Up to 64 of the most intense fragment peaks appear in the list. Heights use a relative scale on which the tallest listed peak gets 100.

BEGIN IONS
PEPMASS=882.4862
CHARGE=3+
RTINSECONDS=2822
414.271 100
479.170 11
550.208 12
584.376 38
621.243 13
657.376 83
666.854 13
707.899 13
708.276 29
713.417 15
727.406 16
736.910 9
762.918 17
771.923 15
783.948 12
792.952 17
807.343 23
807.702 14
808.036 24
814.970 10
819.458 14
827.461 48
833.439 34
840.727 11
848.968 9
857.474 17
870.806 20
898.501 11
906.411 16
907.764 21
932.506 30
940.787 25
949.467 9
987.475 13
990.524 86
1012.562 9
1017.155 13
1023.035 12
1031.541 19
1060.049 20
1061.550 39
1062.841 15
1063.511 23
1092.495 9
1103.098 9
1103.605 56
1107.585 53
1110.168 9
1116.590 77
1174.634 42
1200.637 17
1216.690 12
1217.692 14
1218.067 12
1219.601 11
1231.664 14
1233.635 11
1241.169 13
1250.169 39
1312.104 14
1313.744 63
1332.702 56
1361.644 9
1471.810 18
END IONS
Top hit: VKDYVDIVEIGTPIIYNEGLPAVK
How sure: confident
PTMs: none | Theoretical neutral mass: 2644.4364 Da | Precursor error: +0.2 ppm | Matched intensity: 74% | Bonds covered: 16 of 23 | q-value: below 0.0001 | Protein match: 3-hexulose-6-phosphate synthase (SAV0570, Q99W39) | Position in protein: 22-45 | Species: Staphylococcus aureus | Measured neutral mass: 2644.437 Da | Order not shown by the fragments: V1-I7, P21-A22
Labelled peaks: 414.271 is y4; 990.524 is y9; 657.376 is y12++; 1116.590 is b20++; 1313.744 is y12; 1332.702 is b12; 1103.605 is y10; 1107.585 is b20-H2O++; 827.461 is y8; 1174.634 is b10; 1250.169 is b23++; 1061.550 is b9; 584.376 is y6; 833.439 is b7; 932.506 is b8; 1060.049 is b19++; 1031.541 is b18++; 1471.810 is y14; 1200.637 is b22++; 857.474 is y16++; 792.952 is y15++; 762.918 is b14-H2O++; 727.406 is y14-H2O++; 771.923 is b14++; 713.417 is y7; 1217.692 is y11 iso1; 819.458 is b15-H2O++; 1231.664 is b11; 707.899 is y13++; 1241.169 is b23-H2O++; 666.854 is b12++; 1023.035 is b18-NH3++; 783.948 is y15-H2O++; 1216.690 is y11; 898.501 is y17-NH3++; 848.968 is y16-NH3++

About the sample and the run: The sample was sourced from Staphylococcus aureus. The sample: strain: USA300 JE2; material: cells; medium: tryptic soy agar with 100 mM MgCl2; time: 24 h growth; extract: streptavidin enrichment of probe-labelled proteins. Peptides were generated by digestion with trypsin. The mass spectrometer used was LTQ Orbitrap, with CID as the fragmentation method.